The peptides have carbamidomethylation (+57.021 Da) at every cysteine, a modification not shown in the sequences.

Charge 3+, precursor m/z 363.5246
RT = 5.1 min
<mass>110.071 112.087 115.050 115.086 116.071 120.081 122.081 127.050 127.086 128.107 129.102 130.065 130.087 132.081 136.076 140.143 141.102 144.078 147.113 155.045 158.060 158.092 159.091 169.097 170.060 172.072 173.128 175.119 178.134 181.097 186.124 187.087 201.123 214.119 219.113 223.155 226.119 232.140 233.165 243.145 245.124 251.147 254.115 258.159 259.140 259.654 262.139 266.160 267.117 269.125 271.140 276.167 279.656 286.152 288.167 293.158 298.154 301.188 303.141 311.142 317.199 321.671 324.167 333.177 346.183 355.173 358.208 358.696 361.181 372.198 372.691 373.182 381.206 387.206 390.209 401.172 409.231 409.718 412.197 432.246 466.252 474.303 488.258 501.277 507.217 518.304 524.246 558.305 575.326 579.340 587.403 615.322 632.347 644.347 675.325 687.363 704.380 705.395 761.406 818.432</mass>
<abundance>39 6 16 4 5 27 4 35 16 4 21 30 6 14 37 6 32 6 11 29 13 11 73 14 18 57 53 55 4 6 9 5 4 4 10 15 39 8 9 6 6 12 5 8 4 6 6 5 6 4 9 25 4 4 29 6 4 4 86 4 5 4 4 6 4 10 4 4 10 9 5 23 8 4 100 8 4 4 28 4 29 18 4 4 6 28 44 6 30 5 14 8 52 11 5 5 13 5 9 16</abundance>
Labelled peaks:
175.119 y1
276.167 y2
390.209 y3
632.347 y4
818.432 y5
409.718 y5++
172.072 b2
271.140 b3
158.092 y1-NH3
258.159 y2-H2O
259.140 y2-NH3
372.198 y3-H2O
373.182 y3-NH3
615.322 y4-NH3
155.045 b2-NH3
254.115 b3-NH3
144.078 a2
243.145 a3
112.087 R-NH3 immonium
159.091 W immonium
Candidates:
#1 GNVWK[GG]NTR: 99%
Modifications: a diglycine remnant of ubiquitin on K5 | Precursor error: -0.3 ppm | Bond coverage: 6 of 7

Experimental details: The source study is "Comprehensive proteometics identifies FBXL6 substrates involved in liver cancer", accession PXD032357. Sampled organism(s): Mus musculus. Conditions of this sample: material: liver tissue; health: tumour-adjacent tissue. Proteins were proteolysed with trypsin. Acquisition details: instrument Orbitrap Fusion, fragmentation HCD.